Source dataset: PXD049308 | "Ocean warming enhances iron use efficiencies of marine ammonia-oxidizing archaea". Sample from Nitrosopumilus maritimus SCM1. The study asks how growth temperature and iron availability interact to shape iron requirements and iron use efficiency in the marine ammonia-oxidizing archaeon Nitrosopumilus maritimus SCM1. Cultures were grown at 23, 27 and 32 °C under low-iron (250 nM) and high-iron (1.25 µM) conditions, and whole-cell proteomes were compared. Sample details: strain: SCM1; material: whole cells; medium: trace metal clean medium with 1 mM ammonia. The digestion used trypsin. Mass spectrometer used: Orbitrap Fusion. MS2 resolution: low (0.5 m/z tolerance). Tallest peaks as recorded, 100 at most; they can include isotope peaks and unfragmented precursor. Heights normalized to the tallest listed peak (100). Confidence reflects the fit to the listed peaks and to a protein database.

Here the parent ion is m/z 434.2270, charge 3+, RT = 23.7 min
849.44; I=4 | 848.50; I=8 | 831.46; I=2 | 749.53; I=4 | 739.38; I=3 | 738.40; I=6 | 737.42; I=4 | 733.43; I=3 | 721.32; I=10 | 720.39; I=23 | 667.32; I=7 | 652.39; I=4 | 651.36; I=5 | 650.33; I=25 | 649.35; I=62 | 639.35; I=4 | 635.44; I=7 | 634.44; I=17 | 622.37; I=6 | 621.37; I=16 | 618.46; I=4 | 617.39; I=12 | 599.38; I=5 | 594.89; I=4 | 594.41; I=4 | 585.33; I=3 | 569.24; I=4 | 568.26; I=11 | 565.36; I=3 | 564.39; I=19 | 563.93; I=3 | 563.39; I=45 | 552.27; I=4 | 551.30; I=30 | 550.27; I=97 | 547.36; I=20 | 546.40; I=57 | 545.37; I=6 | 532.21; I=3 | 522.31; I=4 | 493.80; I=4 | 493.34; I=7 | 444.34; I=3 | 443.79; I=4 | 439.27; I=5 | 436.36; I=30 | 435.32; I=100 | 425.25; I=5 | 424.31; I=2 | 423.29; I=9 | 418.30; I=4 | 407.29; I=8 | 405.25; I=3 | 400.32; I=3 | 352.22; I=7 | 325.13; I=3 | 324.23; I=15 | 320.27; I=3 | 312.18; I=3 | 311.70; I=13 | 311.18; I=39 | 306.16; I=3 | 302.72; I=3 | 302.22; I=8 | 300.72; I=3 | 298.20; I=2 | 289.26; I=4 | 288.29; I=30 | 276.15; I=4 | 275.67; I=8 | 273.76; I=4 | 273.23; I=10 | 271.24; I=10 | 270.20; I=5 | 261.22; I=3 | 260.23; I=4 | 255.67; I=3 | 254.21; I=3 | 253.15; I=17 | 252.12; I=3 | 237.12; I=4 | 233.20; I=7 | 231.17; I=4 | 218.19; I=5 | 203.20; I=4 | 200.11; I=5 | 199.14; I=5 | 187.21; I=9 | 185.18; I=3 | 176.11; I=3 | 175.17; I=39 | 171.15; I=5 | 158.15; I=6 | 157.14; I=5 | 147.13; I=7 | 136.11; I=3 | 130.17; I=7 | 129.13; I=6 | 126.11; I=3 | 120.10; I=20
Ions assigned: y1 +R = 175.17 | y2 +I = 288.29 | y4 +QF = 563.39 | y5 +A = 634.44 | y6 +V = 733.43 | y7 +D = 848.50 | y8(2+) +H = 493.34 | b5 = 568.26 | b6 +V = 667.32 | b7 +A = 738.40 | y2-NH3 = 271.24 | y5-NH3 = 617.39 | b2-H2O = 199.14 | b3-H2O = 298.20 | b5-H2O = 550.27 | b5-H2O(2+) = 275.67 | b6-H2O = 649.35 | b7-H2O = 720.39 | F immonium = 120.10 | b5-H2O+i = 551.30 | b5+i = 569.24 | y5-NH3+i = 618.46 | y5+i = 635.44 | b6-H2O+i = 650.33 | b7-H2O+i = 721.32 | b7+i = 739.38
Sequences that fit:
1. ESVHDVAQFIR (0.99)
PTMs: none
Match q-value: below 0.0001
From protein: NADH dehydrogenase (Ubiquinone) 30 kDa subunit (Nmar_0278, A9A346)
Location: 73-83
Protein's organism: Nitrosopumilus maritimus
Observed mass: 1299.659 Da